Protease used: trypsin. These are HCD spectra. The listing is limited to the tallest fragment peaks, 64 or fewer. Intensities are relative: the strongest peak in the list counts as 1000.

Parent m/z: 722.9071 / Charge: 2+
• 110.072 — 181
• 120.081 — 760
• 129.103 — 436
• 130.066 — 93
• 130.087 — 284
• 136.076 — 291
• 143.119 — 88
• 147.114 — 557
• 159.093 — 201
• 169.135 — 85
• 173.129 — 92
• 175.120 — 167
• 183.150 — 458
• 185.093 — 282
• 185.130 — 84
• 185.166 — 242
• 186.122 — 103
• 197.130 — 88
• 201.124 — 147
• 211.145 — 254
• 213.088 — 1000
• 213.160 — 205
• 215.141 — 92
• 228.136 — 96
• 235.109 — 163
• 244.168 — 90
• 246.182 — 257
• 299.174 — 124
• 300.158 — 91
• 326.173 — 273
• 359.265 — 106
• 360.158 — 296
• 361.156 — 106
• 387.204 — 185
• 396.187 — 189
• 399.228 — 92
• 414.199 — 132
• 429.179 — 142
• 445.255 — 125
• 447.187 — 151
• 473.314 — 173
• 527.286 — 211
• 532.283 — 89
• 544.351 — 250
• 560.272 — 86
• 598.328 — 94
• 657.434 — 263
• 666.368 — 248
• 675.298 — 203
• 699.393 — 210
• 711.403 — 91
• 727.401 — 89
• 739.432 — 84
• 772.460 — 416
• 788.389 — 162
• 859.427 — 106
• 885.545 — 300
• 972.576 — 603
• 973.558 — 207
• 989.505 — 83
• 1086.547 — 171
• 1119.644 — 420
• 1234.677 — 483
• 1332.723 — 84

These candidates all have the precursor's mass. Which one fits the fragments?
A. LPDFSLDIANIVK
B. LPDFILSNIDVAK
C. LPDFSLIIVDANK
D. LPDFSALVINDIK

A.

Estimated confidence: 0.99
Assignments: {"147.114": "y1 +K", "246.182": "y2 +V", "359.265": "y3 +I", "473.314": "y4 +N", "544.351": "y5 +A", "657.434": "y6 +I", "772.460": "y7 +D", "885.545": "y8 +L", "972.576": "y9 +S", "1119.644": "y10 +F", "1234.677": "y11 +D", "666.368": "y12^2 +P", "211.145": "b2 +LP", "326.173": "b3 +D", "560.272": "b5 +FS", "788.389": "b7 +LD", "1086.547": "b10 +IAN", "129.103": "y1-H2O", "130.087": "y1-NH3", "183.150": "a2", "532.283": "a5", "173.129": "internal SL-CO", "185.093": "internal PD-CO", "185.130": "internal IA", "185.166": "internal IV-CO", "201.124": "internal SL", "213.088": "internal PD", "213.160": "internal IV", "228.136": "internal NI", "235.109": "internal FS", "299.174": "internal IAN", "300.158": "internal DIA", "360.158": "internal PDF", "414.199": "internal DIAN", "447.187": "internal PDFS", "675.298": "internal PDFSLD", "120.081": "immonium F"}